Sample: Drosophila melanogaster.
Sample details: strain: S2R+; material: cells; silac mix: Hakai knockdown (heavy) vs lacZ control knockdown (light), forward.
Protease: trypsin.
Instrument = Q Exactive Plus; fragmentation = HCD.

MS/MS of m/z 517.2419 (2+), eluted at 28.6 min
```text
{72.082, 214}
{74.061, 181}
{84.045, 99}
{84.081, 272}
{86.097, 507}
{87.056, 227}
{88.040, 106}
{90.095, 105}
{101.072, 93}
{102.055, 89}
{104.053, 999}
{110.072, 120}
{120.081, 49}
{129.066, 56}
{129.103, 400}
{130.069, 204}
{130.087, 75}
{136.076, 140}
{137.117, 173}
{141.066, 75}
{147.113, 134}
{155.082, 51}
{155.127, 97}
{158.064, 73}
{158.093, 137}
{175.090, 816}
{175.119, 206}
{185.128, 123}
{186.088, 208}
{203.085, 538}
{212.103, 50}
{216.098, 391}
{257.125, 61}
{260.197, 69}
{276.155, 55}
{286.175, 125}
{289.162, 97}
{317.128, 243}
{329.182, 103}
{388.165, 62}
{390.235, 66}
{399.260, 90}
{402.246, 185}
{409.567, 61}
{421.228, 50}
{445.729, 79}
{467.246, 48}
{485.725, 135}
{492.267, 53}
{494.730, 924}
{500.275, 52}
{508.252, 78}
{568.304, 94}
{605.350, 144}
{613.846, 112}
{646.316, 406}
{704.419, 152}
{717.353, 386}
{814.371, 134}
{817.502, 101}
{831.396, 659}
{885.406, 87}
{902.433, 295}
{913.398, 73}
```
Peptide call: MANAEDLNR, firm
Modifications: none | Elemental formula: C40H68N14O16S | Calculated mass: 1032.4658 Da | Error: +3.3 ppm | Cleavages seen: 7 of 8 | Protein match: MAU2 chromatid cohesion factor homolog (Mau2, Q9VFC0) | Protein positions: 482-490 | Protein's organism: Drosophila melanogaster | Precursor neutral mass: 1032.469 Da
Assigned peaks: 84.045 is E-H2O immonium | 86.097 is L/I immonium | 87.056 is N immonium | 88.040 is D immonium | 102.055 is E immonium | 104.053 is M immonium | 158.093 is y1-NH3 | 175.090 is a2 | 175.119 is y1 | 186.088 is internal AN | 203.085 is b2 | 257.125 is internal ANA | 289.162 is y2 | 317.128 is b3 | 388.165 is b4 | 402.246 is y3 | 646.316 is y5 | 717.353 is y6 | 814.371 is y7-NH3 | 831.396 is y7 | 885.406 is y8-NH3 | 902.433 is y8